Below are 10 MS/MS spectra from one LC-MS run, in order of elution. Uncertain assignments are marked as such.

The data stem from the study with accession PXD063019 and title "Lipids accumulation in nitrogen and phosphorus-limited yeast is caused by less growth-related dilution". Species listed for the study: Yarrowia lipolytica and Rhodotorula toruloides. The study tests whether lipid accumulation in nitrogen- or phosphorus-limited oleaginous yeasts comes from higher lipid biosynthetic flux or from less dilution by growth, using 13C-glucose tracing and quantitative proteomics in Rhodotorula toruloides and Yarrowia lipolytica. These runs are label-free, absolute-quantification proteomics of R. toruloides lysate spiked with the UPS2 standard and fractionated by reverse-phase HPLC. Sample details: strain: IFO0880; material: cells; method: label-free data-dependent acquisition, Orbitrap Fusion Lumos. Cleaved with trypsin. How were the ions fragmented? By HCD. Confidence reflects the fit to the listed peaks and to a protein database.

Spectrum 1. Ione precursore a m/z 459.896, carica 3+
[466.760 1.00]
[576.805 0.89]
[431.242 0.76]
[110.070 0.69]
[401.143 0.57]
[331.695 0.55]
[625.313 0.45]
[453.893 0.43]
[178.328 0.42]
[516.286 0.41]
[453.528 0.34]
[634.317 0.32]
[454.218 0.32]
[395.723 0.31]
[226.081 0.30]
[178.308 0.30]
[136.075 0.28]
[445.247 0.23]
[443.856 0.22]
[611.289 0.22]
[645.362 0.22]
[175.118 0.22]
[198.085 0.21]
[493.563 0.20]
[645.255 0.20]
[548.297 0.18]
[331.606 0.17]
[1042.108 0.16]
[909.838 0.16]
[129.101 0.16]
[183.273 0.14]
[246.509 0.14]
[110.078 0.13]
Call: QD[-18.0106]GYAAGAPHRPR
Match confidence: good
Fragment annotation: 110.070 [imm(H)]; 136.075 [imm(Y)]; 175.118 [y_1]; 198.085 [a_2]; 226.081 [b_2]; 331.695 [y_5 2+]; 395.723 [y_7 2+]; 431.242 [y_8 2+]; 453.893 [precursor-H2O 3+]; 454.218 [precursor-NH3 3+]; 466.760 [y_9 2+]; 548.297 [y_10 2+]; 576.805 [y_11 2+]; 625.313 [y_12 2+]; 645.255 [b_7]; 645.362 [y_5-NH3]

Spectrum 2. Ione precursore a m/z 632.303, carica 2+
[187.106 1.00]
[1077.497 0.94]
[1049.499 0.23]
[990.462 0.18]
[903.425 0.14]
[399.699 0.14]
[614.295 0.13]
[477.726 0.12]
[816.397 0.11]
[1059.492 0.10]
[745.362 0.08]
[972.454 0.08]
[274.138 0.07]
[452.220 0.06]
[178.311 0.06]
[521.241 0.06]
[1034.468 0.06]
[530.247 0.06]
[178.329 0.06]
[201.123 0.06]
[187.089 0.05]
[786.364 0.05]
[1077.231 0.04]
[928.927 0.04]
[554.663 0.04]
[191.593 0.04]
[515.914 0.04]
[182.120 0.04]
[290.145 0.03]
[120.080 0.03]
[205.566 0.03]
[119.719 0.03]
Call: RPAMSTTASSSPA
Match confidence: good
Fragment annotation: 187.106 [y_2]; 274.138 [y_3]; 399.699 [b_8-H2O 2+]; 452.220 [b_9 2+]; 530.247 [b_11-H2O 2+]; 745.362 [b_7]; 816.397 [b_8]; 903.425 [b_9]; 972.454 [b_10-H2O]; 990.462 [b_10]; 1049.499 [a_11]; 1059.492 [b_11-H2O]; 1077.497 [b_11]

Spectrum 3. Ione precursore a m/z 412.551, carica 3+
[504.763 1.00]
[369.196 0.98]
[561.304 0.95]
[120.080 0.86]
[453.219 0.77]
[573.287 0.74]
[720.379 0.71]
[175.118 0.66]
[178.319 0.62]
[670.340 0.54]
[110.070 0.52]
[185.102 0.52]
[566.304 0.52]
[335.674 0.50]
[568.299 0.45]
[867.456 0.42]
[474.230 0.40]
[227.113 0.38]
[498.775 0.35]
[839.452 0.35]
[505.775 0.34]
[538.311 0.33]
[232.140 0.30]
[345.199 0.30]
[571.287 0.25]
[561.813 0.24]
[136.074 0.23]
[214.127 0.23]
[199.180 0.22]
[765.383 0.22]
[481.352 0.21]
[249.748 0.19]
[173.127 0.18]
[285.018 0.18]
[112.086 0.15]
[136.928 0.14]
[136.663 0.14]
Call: [-18.0106]-EQGRLPGFHGR
Match confidence: fair
Fragment annotation: 110.070 [imm(H)]; 112.086 [imm(R-NH3)]; 120.080 [imm(F)]; 175.118 [y_1]; 185.102 [y_3 2+]; 214.127 [y_2-H2O]; 227.113 [b_4 2+]; 232.140 [y_2]; 335.674 [y_6 2+]; 369.196 [y_3]; 453.219 [b_4]; 498.775 [y_9 2+]; 538.311 [a_5]; 566.304 [b_5]; 573.287 [y_5]; 670.340 [y_6]; 720.379 [b_7]; 839.452 [a_8]; 867.456 [b_8]

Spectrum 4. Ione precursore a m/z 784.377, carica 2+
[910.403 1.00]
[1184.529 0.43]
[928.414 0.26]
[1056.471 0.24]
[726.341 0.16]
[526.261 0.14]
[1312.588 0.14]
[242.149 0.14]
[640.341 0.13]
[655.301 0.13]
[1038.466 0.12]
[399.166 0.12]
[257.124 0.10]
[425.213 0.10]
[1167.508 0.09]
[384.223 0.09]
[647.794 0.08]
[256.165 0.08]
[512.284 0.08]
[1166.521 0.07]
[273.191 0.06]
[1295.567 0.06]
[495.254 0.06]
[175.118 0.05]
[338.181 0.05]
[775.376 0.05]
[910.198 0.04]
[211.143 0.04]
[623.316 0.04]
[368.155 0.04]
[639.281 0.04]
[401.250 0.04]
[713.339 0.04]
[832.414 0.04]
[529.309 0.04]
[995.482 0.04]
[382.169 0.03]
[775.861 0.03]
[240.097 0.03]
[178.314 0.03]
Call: AALQQQW[+15.9949]AETSYR
Match confidence: good
Fragment annotation: 175.118 [y_1]; 242.149 [LQ internal]; 256.165 [b_3]; 257.124 [QQ internal]; 338.181 [y_2]; 384.223 [b_4]; 425.213 [y_3]; 495.254 [b_5-NH3]; 512.284 [b_5]; 526.261 [y_4]; 623.316 [b_6-NH3]; 640.341 [b_6]; 647.794 [y_10-H2O 2+]; 655.301 [y_5]; 713.339 [y_11 2+]; 726.341 [y_6]; 775.376 [precursor-H2O 2+]; 775.861 [precursor-NH3 2+]; 910.403 [y_7-H2O]; 928.414 [y_7]; 1038.466 [y_8-H2O]; 1056.471 [y_8]; 1166.521 [y_9-H2O]; 1167.508 [y_9-NH3]; 1184.529 [y_9]; 1295.567 [y_10-NH3]; 1312.588 [y_10]

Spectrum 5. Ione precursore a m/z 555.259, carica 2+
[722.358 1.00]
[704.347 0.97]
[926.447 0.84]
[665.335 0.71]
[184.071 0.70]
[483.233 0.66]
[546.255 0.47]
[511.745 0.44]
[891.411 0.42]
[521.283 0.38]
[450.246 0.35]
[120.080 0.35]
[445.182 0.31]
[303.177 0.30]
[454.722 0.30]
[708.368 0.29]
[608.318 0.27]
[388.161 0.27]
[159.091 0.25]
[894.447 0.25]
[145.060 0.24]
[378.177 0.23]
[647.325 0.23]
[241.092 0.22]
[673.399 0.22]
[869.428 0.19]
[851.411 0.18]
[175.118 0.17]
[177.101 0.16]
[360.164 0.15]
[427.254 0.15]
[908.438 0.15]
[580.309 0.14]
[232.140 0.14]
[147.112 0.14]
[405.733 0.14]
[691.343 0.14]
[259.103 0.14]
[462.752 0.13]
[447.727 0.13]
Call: no peptide assigned

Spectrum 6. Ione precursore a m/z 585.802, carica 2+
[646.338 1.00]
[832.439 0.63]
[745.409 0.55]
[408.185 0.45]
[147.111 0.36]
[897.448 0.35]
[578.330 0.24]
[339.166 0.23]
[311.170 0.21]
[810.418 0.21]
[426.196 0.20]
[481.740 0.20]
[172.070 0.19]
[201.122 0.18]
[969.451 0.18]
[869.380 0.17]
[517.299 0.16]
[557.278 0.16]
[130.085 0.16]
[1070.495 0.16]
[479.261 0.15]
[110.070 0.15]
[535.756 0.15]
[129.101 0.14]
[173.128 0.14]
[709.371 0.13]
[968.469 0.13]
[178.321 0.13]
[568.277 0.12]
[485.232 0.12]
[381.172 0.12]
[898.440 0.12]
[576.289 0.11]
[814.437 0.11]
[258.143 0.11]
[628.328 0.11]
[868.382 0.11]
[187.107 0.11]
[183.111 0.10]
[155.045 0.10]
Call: [-18.0106]-ENLSVEELQK
Match confidence: fair
Fragment annotation: 129.101 [y_1-H2O]; 130.085 [y_1-NH3]; 147.111 [y_1]; 173.128 [LS-CO internal]; 183.111 [LS-H2O internal]; 187.107 [SV internal]; 201.122 [LS internal]; 258.143 [y_2-NH3]; 311.170 [a_3]; 339.166 [b_3]; 408.185 [b_4-H2O]; 426.196 [b_4]; 517.299 [y_4]; 628.328 [y_5-H2O]; 646.338 [y_5]; 745.409 [y_6]; 814.437 [y_7-H2O]; 832.439 [y_7]

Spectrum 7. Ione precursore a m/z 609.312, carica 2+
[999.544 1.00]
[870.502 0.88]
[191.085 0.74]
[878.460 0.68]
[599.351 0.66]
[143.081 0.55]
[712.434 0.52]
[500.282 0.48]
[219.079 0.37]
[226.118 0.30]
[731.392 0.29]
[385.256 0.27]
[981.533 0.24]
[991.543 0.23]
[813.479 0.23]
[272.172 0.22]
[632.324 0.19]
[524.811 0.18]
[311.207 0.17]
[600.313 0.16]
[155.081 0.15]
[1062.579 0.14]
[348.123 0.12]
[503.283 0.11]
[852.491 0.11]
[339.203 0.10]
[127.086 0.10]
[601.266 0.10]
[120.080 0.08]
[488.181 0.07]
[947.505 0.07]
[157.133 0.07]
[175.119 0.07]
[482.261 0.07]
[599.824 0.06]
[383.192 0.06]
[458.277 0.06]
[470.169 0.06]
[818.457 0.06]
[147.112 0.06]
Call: SMEGTLVDLPR
Match confidence: firm
Fragment annotation: 175.119 [y_1]; 191.085 [a_2]; 219.079 [b_2]; 272.172 [y_2]; 348.123 [b_3]; 385.256 [y_3]; 488.181 [b_5-H2O]; 500.282 [y_4]; 599.351 [y_5]; 600.313 [precursor-H2O 2+]; 601.266 [b_6-H2O]; 712.434 [y_6]; 813.479 [y_7]; 852.491 [y_8-H2O]; 870.502 [y_8]; 981.533 [y_9-H2O]; 999.544 [y_9]

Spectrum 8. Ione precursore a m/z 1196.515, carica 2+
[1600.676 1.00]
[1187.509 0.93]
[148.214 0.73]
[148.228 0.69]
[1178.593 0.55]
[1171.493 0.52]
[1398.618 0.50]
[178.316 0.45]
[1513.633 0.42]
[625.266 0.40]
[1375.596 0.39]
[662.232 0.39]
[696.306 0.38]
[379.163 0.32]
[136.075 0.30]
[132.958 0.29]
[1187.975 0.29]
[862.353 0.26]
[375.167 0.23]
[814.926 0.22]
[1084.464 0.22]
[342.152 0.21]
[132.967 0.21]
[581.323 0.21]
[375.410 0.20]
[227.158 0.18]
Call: QSYANDISN[+0.9840]GGLSSSDVASYC[+125.0477]K
Match confidence: good
Fragment annotation: 136.075 [imm(Y)]; 375.167 [y_2]; 379.163 [b_3]; 625.266 [y_4]; 662.232 [b_6-NH3]; 696.306 [y_5]; 862.353 [b_8-NH3]; 1084.464 [y_9]; 1171.493 [y_10]; 1187.509 [precursor-H2O 2+]; 1398.618 [y_13]; 1513.633 [y_14]; 1600.676 [y_15]

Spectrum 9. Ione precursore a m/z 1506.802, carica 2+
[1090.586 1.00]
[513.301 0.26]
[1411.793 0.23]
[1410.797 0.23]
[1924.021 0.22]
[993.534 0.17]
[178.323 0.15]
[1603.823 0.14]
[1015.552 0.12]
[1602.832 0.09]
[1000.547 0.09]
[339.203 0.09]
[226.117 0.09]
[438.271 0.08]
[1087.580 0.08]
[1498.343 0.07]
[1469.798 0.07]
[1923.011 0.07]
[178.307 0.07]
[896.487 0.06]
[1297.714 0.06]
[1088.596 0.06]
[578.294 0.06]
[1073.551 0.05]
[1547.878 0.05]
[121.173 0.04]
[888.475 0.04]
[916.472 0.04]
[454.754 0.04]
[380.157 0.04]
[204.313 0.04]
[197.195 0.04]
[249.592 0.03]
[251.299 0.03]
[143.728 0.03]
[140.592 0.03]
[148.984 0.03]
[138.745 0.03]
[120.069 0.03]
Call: LFAESNKPISPLLPEQSAPPPGQTPQLVG
Match confidence: good
Fragment annotation: 226.117 [PQ internal]; 339.203 [PQL internal]; 438.271 [PQLV internal]; 513.301 [y_5]; 578.294 [PPPGQT internal]; 896.487 [y_9]; 993.534 [y_10]; 1000.547 [b_9]; 1073.551 [y_11-NH3]; 1087.580 [b_10]; 1090.586 [y_11]; 1297.714 [b_12]; 1410.797 [b_13]; 1411.793 [b_13 M+1]; 1923.011 [b_18]

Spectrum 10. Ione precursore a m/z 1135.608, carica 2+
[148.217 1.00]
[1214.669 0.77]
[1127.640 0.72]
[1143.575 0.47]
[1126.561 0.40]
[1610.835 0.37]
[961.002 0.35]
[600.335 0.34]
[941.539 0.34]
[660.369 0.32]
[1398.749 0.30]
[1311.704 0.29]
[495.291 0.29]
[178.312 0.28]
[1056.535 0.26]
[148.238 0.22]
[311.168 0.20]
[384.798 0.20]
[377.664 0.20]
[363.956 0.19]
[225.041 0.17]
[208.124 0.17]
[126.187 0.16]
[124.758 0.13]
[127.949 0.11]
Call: VRLEGVTSVSVSPGQNPNVALF
Match confidence: good
Fragment annotation: 311.168 [PNV internal]; 495.291 [PNVAL internal]; 660.369 [y_6]; 941.539 [b_9]; 961.002 [b_19 2+]; 1056.535 [y_10]; 1126.561 [y_11-NH3]; 1127.640 [b_11]; 1143.575 [y_11]; 1214.669 [b_12]; 1311.704 [b_13]; 1610.835 [b_16]